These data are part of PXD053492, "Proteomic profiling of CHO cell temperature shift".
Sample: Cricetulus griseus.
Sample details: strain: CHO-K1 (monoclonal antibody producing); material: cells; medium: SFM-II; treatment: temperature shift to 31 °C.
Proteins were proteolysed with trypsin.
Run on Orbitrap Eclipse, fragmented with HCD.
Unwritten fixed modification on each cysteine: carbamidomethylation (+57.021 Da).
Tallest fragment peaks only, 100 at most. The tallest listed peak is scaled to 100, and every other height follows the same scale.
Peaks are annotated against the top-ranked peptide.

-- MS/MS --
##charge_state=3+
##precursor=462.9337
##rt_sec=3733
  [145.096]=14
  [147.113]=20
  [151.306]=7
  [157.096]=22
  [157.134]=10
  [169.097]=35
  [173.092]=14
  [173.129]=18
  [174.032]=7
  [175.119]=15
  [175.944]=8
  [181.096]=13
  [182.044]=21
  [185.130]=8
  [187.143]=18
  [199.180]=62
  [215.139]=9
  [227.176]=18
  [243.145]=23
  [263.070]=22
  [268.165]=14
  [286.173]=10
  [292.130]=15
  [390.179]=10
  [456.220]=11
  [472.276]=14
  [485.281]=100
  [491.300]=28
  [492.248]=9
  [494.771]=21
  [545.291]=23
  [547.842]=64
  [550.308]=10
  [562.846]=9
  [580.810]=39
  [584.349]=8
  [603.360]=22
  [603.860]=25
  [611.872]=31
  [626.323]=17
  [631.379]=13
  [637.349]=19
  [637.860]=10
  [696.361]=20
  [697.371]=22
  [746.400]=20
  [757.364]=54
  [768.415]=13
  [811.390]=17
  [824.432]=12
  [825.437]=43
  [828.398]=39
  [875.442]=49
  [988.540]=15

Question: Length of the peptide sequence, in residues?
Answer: 12 residues long.

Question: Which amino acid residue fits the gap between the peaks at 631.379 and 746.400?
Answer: The separation is 115.021, consistent with aspartate (D) at residue mass 115.027.

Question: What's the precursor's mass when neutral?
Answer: Neutral mass = 3 × (m/z − 1.00728) = 1385.779 Da.

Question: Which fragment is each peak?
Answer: 147.11 = y1, 199.18 = a2, 227.18 = b2, 268.17 = LAT-H2O internal, 286.17 = LAT internal, 494.77 = y8 2+, 545.29 = y9 2+, 580.81 = y10 2+, 631.38 = y5, 637.35 = y11 2+, 746.40 = y6, 875.44 = y7, 988.54 = y8

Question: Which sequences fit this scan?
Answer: ILATIEDLDQKK
Estimated confidence: near certain

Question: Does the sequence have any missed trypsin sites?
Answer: 1, on the C-terminal side of K11.

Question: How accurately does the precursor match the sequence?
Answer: From the calculated m/z, 462.9328, an error of +1.9 ppm follows.